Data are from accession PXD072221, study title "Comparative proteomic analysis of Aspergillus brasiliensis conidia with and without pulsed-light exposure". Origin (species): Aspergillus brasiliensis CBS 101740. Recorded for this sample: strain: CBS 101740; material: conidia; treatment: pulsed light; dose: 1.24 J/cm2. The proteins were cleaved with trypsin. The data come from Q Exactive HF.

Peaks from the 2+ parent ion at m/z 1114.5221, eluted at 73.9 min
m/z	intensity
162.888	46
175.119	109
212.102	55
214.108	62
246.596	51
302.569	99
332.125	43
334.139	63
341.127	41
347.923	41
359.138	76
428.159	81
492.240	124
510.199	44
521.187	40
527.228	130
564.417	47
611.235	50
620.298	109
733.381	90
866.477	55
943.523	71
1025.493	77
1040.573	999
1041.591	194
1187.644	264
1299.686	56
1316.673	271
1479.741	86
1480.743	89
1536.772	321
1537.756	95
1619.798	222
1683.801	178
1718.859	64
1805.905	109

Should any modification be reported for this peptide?
Yes. Mods: oxidation on M3 and oxidation on M6.

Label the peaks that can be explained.
175.119 = y1, 492.240 = y4, 620.298 = y5, 733.381 = y6, 943.523 = y8, 1040.573 = y9, 1187.644 = y10, 1316.673 = y11, 1479.741 = y12, 1536.772 = y13, 1683.801 = y14, 212.102 = b2, 359.138 = b3, 1619.798 = y14-CH4SO, 1805.905 = y16-CH4SO, 341.127 = b3-H2O, 428.159 = b4-H2O, 527.228 = b5-H2O, 332.125 = internal PM[Oxidation]S, 1480.743 = y12 M+1

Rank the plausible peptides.
  NPM[Oxidation]SVM[Oxidation]GYEFPPLLQTTDR - 99%

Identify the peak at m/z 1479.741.
That's y12 at m/z 1479.741, in other words the last 12 residues (YEFPPLLQTTDR), charge 1+.

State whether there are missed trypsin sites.
It has none.